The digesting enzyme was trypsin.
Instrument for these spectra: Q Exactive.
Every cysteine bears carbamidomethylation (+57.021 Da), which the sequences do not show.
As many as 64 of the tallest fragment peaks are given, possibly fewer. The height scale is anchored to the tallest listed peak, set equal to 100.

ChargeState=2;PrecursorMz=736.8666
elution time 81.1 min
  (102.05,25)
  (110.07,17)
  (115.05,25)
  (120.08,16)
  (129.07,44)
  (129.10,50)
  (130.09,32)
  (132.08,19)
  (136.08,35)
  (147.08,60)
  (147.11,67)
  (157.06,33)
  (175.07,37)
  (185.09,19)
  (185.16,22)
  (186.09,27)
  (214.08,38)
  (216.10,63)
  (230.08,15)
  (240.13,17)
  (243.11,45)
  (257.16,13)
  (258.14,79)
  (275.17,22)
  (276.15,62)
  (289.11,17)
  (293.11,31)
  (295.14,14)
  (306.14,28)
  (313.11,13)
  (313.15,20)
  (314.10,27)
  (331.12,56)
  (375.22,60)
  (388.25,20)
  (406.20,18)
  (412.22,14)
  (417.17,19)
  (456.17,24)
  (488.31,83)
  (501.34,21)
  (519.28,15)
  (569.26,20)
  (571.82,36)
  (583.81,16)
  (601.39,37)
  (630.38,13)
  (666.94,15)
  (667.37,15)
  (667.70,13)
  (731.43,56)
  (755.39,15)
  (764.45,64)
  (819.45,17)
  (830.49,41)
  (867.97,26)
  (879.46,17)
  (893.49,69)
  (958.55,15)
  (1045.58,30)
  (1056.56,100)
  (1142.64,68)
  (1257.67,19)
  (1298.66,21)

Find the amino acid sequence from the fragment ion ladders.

The precursor has m/z 736.8666 and charge 2+, which gives a neutral mass of 1471.719 Da.

Start at 19.018 (water plus a proton) and follow the y series from the C-terminus:
y1 147.11: +128.09 = K
y2 276.15: +129.04 = E
y3 375.22: +99.07 = V
y4 488.31: +113.09 = L/I
y5 601.39: +113.08 = L/I
y6 764.45: +163.06 = Y
y7 893.49: +129.04 = E
y8 1056.56: +163.07 = Y
y ion 1298.66: +242.10 = a gap (could be N + Q, in either order)
The last y ion falls 174.07 short of MH+, which corresponds to tentatively S + S

b-ion ladder, read starting at the N-terminus, from a single proton (1.007):
b2 175.07: +174.06 = tentatively S + S
b ion 289.11: +114.04 = tentatively N, or G + G
b ion 417.17: +128.06 = Q

Putting the steps together: (174.06 Da)(114.04 Da)QYEYLLVEK. This is not a full sequence. I and L are not distinguished.

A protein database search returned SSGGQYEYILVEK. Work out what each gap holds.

174.06: SS, 174.064 by calculation
114.04: GG, 114.043 by calculation
Peptide mass: 1471.719 Da (calculated).

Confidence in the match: secure
Fragment annotation:
- 102.05: immonium E
- 115.05: int. GG
- 129.10: y1-H2O
- 130.09: y1-NH3
- 136.08: immonium Y
- 147.08: a2
- 147.11: y1
- 157.06: b2-H2O
- 175.07: b2
- 186.09: int. GQ
- 214.08: b3-H2O
- 243.11: int. GGQ
- 258.14: y2-H2O
- 276.15: y2
- 289.11: b4
- 293.11: int. YE
- 375.22: y3
- 406.20: int. EYI
- 417.17: b5
- 456.17: int. YEY
- 488.31: y4
- 519.28: int. EYIL
- 569.26: int. YEYI
- 583.81: y9-H2O(2+)
- 601.39: y5
- 764.45: y6
- 893.49: y7
- 1056.56: y8
- 1298.66: y11